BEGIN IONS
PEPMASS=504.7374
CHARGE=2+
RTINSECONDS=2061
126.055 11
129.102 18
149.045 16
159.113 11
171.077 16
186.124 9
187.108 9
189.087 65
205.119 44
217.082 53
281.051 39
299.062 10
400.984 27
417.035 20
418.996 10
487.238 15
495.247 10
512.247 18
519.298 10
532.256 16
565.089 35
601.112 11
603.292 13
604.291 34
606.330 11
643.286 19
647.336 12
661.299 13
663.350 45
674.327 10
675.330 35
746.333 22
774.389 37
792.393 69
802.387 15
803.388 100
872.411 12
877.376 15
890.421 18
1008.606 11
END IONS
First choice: SEEGSGKAML
Posterior probability: 99%
Modifications: none | Chemical formula: C40H69N11O17S | Theoretical neutral mass: 1007.4594 Da | Mass error: +0.9 ppm | Cleavages seen: 6 of 9 | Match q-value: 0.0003 | Source protein: Meprin A subunit alpha (MEP1A, Q16819) | Position in protein: 626-635 | Taxon: Homo sapiens
Peak assignments:
189.087,a2
217.082,b2
519.298,y5
606.330,y6
663.350,y7
746.333,b8
774.389,y8-H2O
792.393,y8
877.376,b9

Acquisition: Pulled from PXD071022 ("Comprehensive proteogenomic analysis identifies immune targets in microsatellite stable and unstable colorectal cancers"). Biological source: Homo sapiens. The workflow contained no protease digestion step. Data acquired on Orbitrap Ascend.